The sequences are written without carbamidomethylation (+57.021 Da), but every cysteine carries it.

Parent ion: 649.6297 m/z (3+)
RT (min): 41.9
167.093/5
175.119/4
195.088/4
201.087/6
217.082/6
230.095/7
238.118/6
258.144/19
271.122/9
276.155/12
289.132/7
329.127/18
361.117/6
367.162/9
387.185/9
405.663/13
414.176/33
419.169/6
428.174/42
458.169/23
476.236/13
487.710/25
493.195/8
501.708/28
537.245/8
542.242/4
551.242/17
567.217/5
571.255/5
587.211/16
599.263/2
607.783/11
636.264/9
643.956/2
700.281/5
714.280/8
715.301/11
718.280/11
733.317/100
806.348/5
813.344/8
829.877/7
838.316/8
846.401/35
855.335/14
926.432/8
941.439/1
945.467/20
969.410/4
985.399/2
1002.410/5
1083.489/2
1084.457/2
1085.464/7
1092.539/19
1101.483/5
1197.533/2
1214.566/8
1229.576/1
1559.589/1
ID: CKDEQGHFVLPCAEEK
Match confidence: 0.99
Modified residues: only the fixed ones
Formula: C82H127N23O28S2
Share of listed intensity explained: 76%
Cleavages seen: 9 of 15
From protein: Albumin 1 (alb1, P21848)
Species: Salmo salar
Termini: one end was not made by the enzyme
Interpreted peaks:
* 167.093 = int(GH-CO)
* 195.088 = int(GH)
* 201.087 = int(AE)
* 258.144 = y2-H2O
* 271.122 = b2-H2O
* 276.155 = y2
* 289.132 = b2
* 329.127 = int(PCA)
* 361.117 = int(CAE)
* 367.162 = y6++
* 387.185 = y3-H2O
* 419.169 = b7-H2O++
* 428.174 = b7++
* 458.169 = int(PCAE)
* 476.236 = y4
* 493.195 = b8-NH3++
* 501.708 = b8++
* 542.242 = b9-H2O++
* 551.242 = b9++
* 587.211 = int(PCAEE)
* 607.783 = b10++
* 636.264 = y5
* 643.956 = prec-NH3+++
* 715.301 = y6-H2O
* 718.280 = b6
* 733.317 = y6
* 829.877 = y14++
* 838.316 = b7-NH3
* 846.401 = y7
* 855.335 = b7
* 945.467 = y8
* 1002.410 = b8
* 1084.457 = b9-NH3
* 1092.539 = y9
* 1101.483 = b9
* 1197.533 = b10-NH3
* 1214.566 = b10

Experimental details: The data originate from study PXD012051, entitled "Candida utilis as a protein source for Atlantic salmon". Species sampled: Salmo salar. Conditions of this sample: material: blood plasma. Cleavage enzyme: trypsin. Analysis was carried out on Q Exactive.